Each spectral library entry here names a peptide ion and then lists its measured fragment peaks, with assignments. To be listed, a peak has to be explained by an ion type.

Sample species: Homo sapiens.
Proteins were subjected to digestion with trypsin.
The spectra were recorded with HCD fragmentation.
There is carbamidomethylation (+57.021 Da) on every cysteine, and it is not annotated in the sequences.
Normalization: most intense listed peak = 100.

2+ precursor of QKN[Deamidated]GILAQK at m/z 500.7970
m=129.10;h=8 <y1-H2O+>,
m=147.11;h=5 <y1+>,
m=239.15;h=9 <b2-H2O+>,
m=240.14;h=10 <b2-NH3+>,
m=258.15;h=4 <y2-NH3+>,
m=275.17;h=2 <y2+>,
m=346.21;h=6 <y3+>,
m=355.17;h=2 <b3-NH3+>,
m=459.30;h=6 <y4+>,
m=491.79;h=61 <precursor-H2O++>,
m=492.28;h=100 <precursor-NH3++>,
m=525.27;h=1 <b5-NH3+>,
m=629.40;h=8 <y6+>,
m=726.42;h=2 <b7+>,
m=744.43;h=22 <y7+>
Certainty: 99%

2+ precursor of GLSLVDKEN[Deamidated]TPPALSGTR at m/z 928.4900
m=143.12;h=5 <a2+>,
m=171.11;h=5 <b2+>,
m=173.13;h=4 <int. LS-CO>,
m=175.12;h=6 <y1+>,
m=201.12;h=6 <int. LS>,
m=240.13;h=14 <b3-H2O+>,
m=244.13;h=5 <int. DK>,
m=258.14;h=16 <b3+>,
m=353.22;h=19 <b4-H2O+>,
m=371.23;h=6 <b4+>,
m=420.22;h=20 <y4+>,
m=470.29;h=5 <b5+>,
m=533.30;h=6 <y5+>,
m=636.33;h=4 <y12++>,
m=701.39;h=7 <y7+>,
m=798.44;h=100 <y8+>,
m=842.46;h=8 <b8+>,
m=899.49;h=48 <y9+>,
m=919.49;h=15 <precursor-H2O++>,
m=957.48;h=7 <b9+>,
m=1014.52;h=36 <y10+>,
m=1125.56;h=5 <y11-H2O+>,
m=1143.57;h=26 <y11+>,
m=1271.65;h=14 <y12+>,
m=1386.67;h=22 <y13+>
Certainty: 99%

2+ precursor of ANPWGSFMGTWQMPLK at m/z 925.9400
m=101.07;h=10 <Q immonium>,
m=120.08;h=68 <F immonium>,
m=129.10;h=60 <y1-H2O+>,
m=130.09;h=24 <y1-NH3+>,
m=147.11;h=52 <y1+>,
m=159.09;h=65 <W immonium>,
m=186.09;h=55 <b2+>,
m=341.16;h=32 <int. PWG>,
m=357.25;h=100 <y3+>,
m=428.19;h=11 <int. PWGS>,
m=488.29;h=41 <y4+>,
m=616.35;h=24 <y5+>,
m=802.42;h=11 <y6+>,
m=960.50;h=46 <y8+>,
m=1091.53;h=27 <y9+>,
m=1382.65;h=38 <y12+>
Certainty: 99%